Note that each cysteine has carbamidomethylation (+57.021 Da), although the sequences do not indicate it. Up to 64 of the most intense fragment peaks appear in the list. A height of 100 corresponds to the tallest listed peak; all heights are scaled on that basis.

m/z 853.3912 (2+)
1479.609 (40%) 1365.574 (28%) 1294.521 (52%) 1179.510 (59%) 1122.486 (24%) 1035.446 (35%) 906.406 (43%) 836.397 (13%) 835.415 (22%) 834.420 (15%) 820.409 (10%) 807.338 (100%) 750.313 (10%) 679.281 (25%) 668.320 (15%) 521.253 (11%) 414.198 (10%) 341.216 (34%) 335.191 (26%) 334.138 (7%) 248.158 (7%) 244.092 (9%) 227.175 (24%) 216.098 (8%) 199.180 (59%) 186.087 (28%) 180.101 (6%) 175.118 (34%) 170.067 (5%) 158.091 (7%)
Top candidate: IINADGSEVGACGN[Deamidated]ATR (prob. 0.90)
Formula: C67H112N22O28S
Theoretical neutral mass: 1704.7737 Da
Precursor mass error: -3.4 ppm
Backbone bonds with an ion: 11 of 16
Measured neutral mass: 1704.768 Da
Residues whose order the peaks leave open: C12-T16
Peak labels: 158.091 = y1-NH3; 175.118 = y1; 186.087 = internal NA; 199.180 = a2; 227.175 = b2; 244.092 = internal ADG; 341.216 = b3; 414.198 = internal INAD; 679.281 = y6; 750.313 = y7; 807.338 = y8; 906.406 = y9; 1035.446 = y10; 1122.486 = y11; 1179.510 = y12; 1294.521 = y13; 1365.574 = y14; 1479.609 = y15

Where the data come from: Protease: trypsin. Measured on Q Exactive.